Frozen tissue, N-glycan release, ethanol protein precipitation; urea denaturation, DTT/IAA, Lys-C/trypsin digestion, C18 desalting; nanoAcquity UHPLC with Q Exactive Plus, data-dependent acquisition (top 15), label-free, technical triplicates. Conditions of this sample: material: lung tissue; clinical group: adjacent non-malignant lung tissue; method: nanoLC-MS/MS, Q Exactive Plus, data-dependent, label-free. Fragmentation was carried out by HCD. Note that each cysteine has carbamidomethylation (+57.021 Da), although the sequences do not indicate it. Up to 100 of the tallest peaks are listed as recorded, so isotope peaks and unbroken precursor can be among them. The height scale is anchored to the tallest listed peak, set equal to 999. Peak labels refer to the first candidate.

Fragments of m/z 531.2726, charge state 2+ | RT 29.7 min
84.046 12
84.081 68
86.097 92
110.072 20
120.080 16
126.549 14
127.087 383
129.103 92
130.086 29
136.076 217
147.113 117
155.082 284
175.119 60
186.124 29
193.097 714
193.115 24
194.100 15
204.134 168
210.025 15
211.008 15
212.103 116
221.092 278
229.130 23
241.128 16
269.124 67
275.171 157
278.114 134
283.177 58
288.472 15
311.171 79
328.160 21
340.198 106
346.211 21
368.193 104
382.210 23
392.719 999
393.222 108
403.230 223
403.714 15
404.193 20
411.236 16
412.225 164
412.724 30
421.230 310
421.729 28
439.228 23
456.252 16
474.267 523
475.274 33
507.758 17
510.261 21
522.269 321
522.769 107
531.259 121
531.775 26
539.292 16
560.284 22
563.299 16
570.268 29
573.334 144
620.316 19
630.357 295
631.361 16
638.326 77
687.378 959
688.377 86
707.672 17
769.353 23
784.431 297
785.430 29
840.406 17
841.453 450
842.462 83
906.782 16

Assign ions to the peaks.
[(147.113, "y1"), (204.134, "y2"), (275.171, "y3"), (346.211, "y4"), (403.230, "y5"), (474.267, "y6"), (573.334, "y7"), (630.357, "y8"), (687.378, "y9"), (784.431, "y10"), (392.719, "y10^2+"), (841.453, "y11"), (421.230, "y11^2+"), (221.092, "b2"), (278.114, "b3"), (129.103, "y1-18"), (130.086, "y1-17"), (186.124, "y2-18"), (570.268, "b7-18"), (840.406, "b11-18"), (193.097, "a2"), (522.269, "prec-18^2+"), (127.087, "int GP-28"), (155.082, "int GP"), (212.103, "int GPG"), (269.124, "int GPGG"), (311.171, "int PGGV"), (382.210, "int PGGVA"), (439.228, "int PGGVAG"), (84.081, "Imm-K-17"), (136.076, "Imm-Y"), (194.100, "a2 isotope"), (393.222, "y10^2+ isotope"), (421.729, "y11^2+ isotope"), (475.274, "y6 isotope"), (522.769, "prec-18^2+ isotope"), (631.361, "y8 isotope"), (688.377, "y9 isotope"), (785.430, "y10 isotope"), (842.462, "y11 isotope")]

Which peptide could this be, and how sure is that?
GYGPGGVAGAAGK (99%)

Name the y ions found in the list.
y1, y2, y3, y4, y5, y6, y7, y8, y9, y10 and y11.